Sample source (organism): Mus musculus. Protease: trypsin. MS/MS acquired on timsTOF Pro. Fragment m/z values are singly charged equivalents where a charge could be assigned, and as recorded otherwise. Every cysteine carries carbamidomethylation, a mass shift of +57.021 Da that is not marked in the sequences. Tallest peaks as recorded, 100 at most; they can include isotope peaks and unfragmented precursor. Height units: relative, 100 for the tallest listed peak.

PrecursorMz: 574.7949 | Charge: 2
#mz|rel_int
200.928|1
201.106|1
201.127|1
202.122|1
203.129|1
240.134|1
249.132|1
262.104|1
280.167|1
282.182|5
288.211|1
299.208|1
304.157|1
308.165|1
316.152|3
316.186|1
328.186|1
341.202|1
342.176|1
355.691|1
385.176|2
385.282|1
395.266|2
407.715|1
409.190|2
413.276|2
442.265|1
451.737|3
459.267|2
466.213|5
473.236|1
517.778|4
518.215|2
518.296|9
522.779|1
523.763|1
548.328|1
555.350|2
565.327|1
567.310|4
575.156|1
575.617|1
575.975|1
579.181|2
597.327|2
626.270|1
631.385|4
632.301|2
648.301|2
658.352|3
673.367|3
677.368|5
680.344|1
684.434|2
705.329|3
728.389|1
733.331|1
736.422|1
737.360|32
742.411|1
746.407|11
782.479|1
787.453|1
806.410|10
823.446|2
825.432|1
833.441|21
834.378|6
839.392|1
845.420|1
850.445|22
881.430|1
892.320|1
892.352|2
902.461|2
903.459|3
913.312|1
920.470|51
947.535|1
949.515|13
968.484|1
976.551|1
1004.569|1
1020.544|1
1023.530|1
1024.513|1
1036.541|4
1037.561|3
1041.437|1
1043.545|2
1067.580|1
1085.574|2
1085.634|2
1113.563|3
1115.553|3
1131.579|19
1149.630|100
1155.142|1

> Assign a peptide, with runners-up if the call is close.
DLSSDIK[hydroxyisobutyryl]ER
Confidence: strong
Could also be: none in contention

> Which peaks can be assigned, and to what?
y2	304.157
y3	518.296
y4	631.385
y5	746.407
y6	833.441
y7	920.470
b3	316.152
b5	518.215
b7	845.420
y5-H2O	728.389
y7-H2O	902.461
y7-NH3	903.459
y7-H2O 2+	451.737
b4-H2O	385.176
a2	201.127

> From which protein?
Major urinary protein 11 (Mup11, P04938), residues 144 to 152 (shared; other genes: 16).

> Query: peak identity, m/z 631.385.
Ion y4 is the peak at m/z 631.385: the last 4 residues (IKER), charge 1+.